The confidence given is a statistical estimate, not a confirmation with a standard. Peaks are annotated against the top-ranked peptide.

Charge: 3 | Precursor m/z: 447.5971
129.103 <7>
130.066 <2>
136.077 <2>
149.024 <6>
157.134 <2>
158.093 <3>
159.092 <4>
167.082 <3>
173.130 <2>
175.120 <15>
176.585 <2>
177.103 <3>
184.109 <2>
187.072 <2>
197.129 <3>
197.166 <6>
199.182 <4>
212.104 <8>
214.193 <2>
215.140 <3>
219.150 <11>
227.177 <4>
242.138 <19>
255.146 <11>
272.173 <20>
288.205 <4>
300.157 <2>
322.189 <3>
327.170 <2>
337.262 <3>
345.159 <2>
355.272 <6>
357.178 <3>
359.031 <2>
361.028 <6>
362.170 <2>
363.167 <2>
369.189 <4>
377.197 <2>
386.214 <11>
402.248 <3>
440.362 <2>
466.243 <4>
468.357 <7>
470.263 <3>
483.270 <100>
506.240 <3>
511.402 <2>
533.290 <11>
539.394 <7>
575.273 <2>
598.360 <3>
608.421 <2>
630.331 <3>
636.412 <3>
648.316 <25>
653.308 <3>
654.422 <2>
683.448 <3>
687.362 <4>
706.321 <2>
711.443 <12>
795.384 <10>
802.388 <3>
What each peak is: 175.12 is y1, 272.17 is y2, 386.21 is y3, 483.27 is y4, 242.14 is y4++, 687.36 is y6, 802.39 is y7, 355.27 is b3, 468.36 is b4, 539.39 is b5, 654.42 is b6, 711.44 is b7, 158.09 is y1-NH3, 255.15 is y2-NH3, 369.19 is y3-NH3, 466.24 is y4-NH3, 337.26 is b3-H2O, 636.41 is b6-H2O, 214.19 is a2, 440.36 is a4, 511.40 is a5, 683.45 is a7, 184.11 is internal PN-CO, 187.07 is internal AN[Deamidated], 199.18 is internal II-CO, 212.10 is internal PN, 227.18 is internal II, 300.16 is internal IAN[Deamidated], 357.18 is internal IAN[Deamidated]G
Peptide matches:
1. KIIIAN[Deamidated]GFPNPR (prob. 99%)
PTMs: deamidation on N6 | Elemental formula: C62H101N17O16 | Monoisotopic mass: 1339.7612 Da | Precursor mass error: +6.1 ppm | Matched intensity: 64% | Backbone bonds with an ion: 9 of 11 | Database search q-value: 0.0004 | Source protein: Lactase-like protein (LCTL, Q6UWM7) | Protein positions: 496-507 | Organism: Homo sapiens | Measured neutral mass: 1339.769 Da

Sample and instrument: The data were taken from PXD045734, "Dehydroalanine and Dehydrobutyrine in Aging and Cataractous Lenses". Organism(s): Homo sapiens. Experimental condition: material: lens fiber cells; extract: urea-insoluble fraction; lens region: inner nucleus. Digestion of the proteins employed trypsin. Peptides were fragmented with HCD and the spectra were recorded on Q Exactive.